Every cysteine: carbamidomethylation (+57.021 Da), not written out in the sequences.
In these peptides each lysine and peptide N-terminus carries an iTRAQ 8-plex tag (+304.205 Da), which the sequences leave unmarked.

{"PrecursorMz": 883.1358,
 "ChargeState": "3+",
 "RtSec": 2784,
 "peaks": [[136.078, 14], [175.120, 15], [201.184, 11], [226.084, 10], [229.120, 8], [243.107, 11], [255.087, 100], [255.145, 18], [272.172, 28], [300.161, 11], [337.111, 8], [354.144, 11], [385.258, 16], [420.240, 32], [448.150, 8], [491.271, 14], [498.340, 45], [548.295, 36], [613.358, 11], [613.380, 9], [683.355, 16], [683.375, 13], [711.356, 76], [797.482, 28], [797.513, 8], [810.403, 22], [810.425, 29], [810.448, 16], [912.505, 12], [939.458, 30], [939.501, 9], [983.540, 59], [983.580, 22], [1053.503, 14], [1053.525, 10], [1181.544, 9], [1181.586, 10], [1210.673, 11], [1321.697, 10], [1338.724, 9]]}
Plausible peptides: {"DAGYVENQQQNIADAIDLLPR": 0.99}
Molecular formula: C107[13C]7H183N32[15N]O39; Calculated monoisotopic mass: 2646.3556 Da; Error: +11.3 ppm; Matched intensity: 63%; Backbone bonds with an ion: 18 of 20; Source protein: MINDY deubiquitinase domain-containing protein (Ahy_B05g079158, A0A444Z918); Observed mass: 2646.386 Da
Annotated peaks:
imm. Y: 136.078
y_1: 175.120
internal NQ: 243.107
y_2-NH3: 255.145
y_2: 272.172
y_3: 385.258
b_1: 420.240
b_2: 491.271
y_4: 498.340
b_3: 548.295
y_5: 613.358
b_4: 711.356
y_7: 797.482
b_5: 810.425
y_8: 912.505
b_6: 939.458
y_9: 983.540
b_7: 1053.525
b_8: 1181.586
y_11: 1210.673
y_12-NH3: 1321.697
y_12: 1338.724

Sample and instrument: Sample source (organism): Arachis hypogaea. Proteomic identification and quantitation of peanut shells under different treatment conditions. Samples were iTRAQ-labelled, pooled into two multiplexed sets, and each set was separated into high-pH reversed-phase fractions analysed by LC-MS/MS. Sample conditions: run type: fraction series; material: shell; extract: high-pH reversed-phase peptide fraction; itraq channels: mixed treatment conditions. enzyme=trypsin. Which instrument? TripleTOF 5600.